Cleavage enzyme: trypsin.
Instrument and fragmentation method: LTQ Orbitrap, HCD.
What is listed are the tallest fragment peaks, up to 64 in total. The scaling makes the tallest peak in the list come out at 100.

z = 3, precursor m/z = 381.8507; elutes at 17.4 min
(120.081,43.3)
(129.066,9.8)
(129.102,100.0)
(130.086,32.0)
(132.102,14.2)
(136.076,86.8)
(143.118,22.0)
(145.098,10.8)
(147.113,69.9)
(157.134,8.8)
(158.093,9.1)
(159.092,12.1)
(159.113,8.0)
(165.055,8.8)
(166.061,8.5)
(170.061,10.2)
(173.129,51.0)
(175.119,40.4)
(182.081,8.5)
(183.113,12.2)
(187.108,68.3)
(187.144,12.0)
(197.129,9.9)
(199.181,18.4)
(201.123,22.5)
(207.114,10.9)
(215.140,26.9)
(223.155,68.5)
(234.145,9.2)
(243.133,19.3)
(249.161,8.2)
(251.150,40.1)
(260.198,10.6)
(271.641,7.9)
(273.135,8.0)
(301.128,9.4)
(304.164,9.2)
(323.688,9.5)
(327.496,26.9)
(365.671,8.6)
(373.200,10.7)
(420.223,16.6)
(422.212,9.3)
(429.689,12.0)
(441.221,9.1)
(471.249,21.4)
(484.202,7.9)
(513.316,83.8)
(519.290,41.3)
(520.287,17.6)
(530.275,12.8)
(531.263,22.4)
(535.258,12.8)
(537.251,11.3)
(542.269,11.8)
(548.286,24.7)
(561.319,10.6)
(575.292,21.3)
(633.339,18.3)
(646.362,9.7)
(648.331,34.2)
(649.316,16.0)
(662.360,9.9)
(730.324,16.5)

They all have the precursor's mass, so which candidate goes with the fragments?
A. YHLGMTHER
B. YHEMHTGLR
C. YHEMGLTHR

A, i.e. YHLGMTHER. In terms of matched b and y ions, the counts are 9 for A, 3 for B and 4 for C.

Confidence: confident
Fragment ions: imm. Y = 136.076; y1-17 = 158.093; y1 = 175.119; y4(2+) = 271.641; a2 = 273.135; b2 = 301.128; y2 = 304.164; y8(3+) = 327.496; y6(2+) = 365.671; y7(2+) = 422.212; y3 = 441.221; y4 = 542.269; y6 = 730.324